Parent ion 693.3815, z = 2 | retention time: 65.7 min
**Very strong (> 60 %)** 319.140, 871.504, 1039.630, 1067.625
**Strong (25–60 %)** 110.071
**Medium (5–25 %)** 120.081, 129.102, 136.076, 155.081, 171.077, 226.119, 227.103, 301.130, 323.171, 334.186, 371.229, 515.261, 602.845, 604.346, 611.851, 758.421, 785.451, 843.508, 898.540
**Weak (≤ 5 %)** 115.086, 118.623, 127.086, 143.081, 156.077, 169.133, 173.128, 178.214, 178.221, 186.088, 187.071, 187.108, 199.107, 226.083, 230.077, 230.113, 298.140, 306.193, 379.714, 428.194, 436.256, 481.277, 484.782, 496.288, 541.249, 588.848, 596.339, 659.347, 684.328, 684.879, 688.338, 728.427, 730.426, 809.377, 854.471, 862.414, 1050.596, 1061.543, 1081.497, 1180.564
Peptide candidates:
1. RLPEYVIPVHY (prob. 0.99)
Calculated mass: 1384.7503 Da; Backbone bonds with an ion: 7 of 10; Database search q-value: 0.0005; Precursor neutral mass: 1384.748 Da; Residues whose order the peaks leave open: R1-E4
Fragment matches: 110.07 [immonium H], 136.08 [immonium Y], 199.11 [internal-PE-CO], 227.10 [internal-PE], 301.13 [y_2-H2O], 319.14 [y_2], 334.19 [internal-PVH], 379.71 [b_6^2], 436.26 [b_7^2], 484.78 [b_8^2], 496.29 [b_4], 515.26 [y_4], 602.85 [b_10^2], 659.35 [b_5], 730.43 [a_6], 758.42 [b_6], 843.51 [a_7], 854.47 [b_7-NH3], 871.50 [b_7], 1039.63 [a_9], 1050.60 [b_9-NH3], 1067.63 [b_9]

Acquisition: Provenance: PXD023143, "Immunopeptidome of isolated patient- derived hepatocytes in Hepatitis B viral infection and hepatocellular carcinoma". The origin of the sample is Homo sapiens. Sample details: extract: HLA-I bound peptides (immunoprecipitation). Measurement was carried out with no protease digestion. Which instrument and fragmentation? Orbitrap Fusion Lumos and HCD.